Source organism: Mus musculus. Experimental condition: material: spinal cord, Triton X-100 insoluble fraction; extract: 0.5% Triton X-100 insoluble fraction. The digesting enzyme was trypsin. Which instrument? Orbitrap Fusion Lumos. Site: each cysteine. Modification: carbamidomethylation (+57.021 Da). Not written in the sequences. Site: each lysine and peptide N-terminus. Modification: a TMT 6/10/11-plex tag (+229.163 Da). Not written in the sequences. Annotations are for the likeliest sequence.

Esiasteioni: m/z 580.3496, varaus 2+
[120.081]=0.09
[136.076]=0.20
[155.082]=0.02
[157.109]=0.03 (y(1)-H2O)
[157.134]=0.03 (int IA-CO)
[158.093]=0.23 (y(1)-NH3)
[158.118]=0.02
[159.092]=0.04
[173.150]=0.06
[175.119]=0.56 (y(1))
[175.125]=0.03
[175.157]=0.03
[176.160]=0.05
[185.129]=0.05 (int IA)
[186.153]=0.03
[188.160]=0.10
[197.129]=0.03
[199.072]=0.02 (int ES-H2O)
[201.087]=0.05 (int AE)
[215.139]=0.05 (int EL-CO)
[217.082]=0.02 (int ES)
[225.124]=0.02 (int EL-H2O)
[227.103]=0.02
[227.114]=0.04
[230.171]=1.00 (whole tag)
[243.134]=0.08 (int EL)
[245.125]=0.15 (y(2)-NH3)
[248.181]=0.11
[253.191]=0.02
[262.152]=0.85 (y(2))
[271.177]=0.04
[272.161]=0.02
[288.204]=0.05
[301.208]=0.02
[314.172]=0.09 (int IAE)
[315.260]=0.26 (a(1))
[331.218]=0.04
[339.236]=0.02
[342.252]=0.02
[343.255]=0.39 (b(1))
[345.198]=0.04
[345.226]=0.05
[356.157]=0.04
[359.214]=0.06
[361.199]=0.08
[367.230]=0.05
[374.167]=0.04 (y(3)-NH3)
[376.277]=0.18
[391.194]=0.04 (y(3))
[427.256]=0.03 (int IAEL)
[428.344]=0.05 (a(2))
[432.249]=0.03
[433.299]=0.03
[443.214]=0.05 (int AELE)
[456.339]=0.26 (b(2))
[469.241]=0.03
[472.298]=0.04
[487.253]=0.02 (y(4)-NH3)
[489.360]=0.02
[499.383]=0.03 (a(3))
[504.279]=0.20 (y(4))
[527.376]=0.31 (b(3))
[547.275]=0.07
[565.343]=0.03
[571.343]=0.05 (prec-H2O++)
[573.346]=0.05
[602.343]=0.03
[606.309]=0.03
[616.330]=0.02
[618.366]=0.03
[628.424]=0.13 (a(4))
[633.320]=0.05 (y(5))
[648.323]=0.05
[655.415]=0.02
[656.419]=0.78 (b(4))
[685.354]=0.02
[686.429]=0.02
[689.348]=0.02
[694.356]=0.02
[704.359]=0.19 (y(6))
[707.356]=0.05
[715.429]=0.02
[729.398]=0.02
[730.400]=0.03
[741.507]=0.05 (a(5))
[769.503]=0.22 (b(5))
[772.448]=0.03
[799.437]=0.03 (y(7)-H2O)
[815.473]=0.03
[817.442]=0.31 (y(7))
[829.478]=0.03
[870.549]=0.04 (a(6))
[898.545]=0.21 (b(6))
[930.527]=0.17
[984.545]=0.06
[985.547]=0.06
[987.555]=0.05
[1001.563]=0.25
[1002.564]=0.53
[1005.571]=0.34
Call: LIAELESR
P(correct): 0.99
Other possibilities: none found
Modified residues: only the fixed ones; Elemental formula: C48[13C]4H91N12[15N]O16; Precursor error: +3.0 ppm; Intensity explained: 64%; Bonds covered: 7 of 7; Species: Mus musculus; Observed mass: 1158.685 Da; Residues whose order the peaks leave open: none